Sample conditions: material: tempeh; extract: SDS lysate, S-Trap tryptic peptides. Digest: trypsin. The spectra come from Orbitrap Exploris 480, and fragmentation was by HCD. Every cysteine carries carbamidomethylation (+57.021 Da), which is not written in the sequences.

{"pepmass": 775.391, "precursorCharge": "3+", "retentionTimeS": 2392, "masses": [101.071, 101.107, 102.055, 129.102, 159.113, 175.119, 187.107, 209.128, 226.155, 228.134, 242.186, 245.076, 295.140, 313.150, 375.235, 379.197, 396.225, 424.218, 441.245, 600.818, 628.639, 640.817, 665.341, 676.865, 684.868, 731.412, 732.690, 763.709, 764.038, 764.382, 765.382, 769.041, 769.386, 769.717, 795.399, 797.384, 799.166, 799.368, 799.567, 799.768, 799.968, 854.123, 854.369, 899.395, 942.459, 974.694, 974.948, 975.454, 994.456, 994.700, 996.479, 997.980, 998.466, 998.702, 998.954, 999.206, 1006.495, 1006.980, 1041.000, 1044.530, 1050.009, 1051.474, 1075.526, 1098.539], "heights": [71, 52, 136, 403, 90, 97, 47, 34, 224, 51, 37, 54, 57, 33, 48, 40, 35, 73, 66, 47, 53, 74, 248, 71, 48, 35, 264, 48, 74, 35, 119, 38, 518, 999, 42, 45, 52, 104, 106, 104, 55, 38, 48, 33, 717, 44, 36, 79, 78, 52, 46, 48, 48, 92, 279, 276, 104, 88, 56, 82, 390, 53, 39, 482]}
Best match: KPSQPQEAEERPSEGIGETVR (0.99)
Mods: none | Chemical formula: C96H158N30O37 | Calculated mass: 2323.1404 Da | Matched intensity: 66% | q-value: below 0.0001 | Precursor neutral mass: 2323.151 Da | Stretches of unproven order: P5-E7, A8-E9, P12-E14, G15-E18, T19-V20
Marked peaks:
y1 +R: 175.119
y3 +TV: 375.235
y7: 731.412
y10 +PSE: 1044.530
y11 2+ +R: 600.818
y12 2+ +E: 665.341
y14 2+ +AE: 765.382
y17 2+ +PQE: 942.459
y18 2+ +Q: 1006.495
y19 2+ +S: 1050.009
y20 2+ +P: 1098.539
y20 3+: 732.690
b2 +KP: 226.155
b4 +SQ: 441.245
b7 +PQE: 795.399
b11 2+: 640.817
b14 2+ +PSE: 797.384
b18 2+: 975.454
b20 2+ +TV: 1075.526
y18-NH3 2+: 997.980
y19-H2O 2+: 1041.000
b2-NH3: 209.128
b4-NH3: 424.218
a1: 101.107
prec-H2O 3+: 769.386
prec-NH3 3+: 769.717
GIG internal: 228.134
PSQ-H2O internal: 295.140
PSQ internal: 313.150
Imm-Q: 101.071
Imm-E: 102.055